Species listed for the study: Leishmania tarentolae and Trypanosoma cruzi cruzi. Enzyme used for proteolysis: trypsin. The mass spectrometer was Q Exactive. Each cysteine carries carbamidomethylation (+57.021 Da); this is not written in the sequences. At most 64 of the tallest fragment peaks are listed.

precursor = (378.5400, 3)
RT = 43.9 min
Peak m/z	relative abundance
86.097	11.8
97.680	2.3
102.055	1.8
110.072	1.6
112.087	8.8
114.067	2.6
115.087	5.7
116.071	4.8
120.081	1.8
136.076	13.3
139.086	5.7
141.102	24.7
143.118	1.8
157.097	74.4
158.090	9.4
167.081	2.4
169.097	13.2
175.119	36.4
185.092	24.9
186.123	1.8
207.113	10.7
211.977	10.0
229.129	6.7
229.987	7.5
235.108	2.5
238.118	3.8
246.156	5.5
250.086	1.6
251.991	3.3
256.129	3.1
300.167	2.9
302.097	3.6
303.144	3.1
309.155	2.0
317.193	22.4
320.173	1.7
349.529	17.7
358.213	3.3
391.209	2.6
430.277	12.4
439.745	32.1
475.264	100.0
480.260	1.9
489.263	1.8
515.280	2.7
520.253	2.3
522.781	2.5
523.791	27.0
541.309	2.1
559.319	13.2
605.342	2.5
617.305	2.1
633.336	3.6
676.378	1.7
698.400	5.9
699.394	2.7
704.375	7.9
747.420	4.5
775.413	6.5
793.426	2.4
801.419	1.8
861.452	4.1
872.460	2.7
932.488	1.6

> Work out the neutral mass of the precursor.
1132.598 Da, calculated as (m/z − 1.00728) × 3.

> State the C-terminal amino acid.
Arginine, i.e. R.

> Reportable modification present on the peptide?
Modifications to report: none.

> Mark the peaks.
y1 +R (175.119) | y2 +A (246.156) | y3 +A (317.193) | y4 +I (430.277) | y5 +E (559.319) | y6²⁺ +R (358.213) | y7²⁺ +Y (439.745) | y8²⁺ +A (475.264) | y9²⁺ +P (523.791) | y9³⁺ (349.529) | b2 +SP (185.092) | b3 +A (256.129) | y1-NH3 (158.090) | y2-NH3 (229.129) | y3-NH3 (300.167) | y5-H2O (541.309) | y6-NH3 (698.400) | y7-NH3 (861.452) | y8-NH3 (932.488) | y9-NH3²⁺ (515.280) | b2-H2O (167.081) | b3-H2O (238.118) | a2 (157.097) | int PA-CO (141.102) | int PA (169.097) | int AY-CO (207.113) | int AY (235.108) | int YR (320.173) | int AYR (391.209) | int AYRE (520.253) | int PAYRE (617.305) | L/I immonium (86.097) | E immonium (102.055) | R-NH3 immonium (112.087) | Y immonium (136.076)

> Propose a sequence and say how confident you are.
SPAYREIAAR - confident, 99%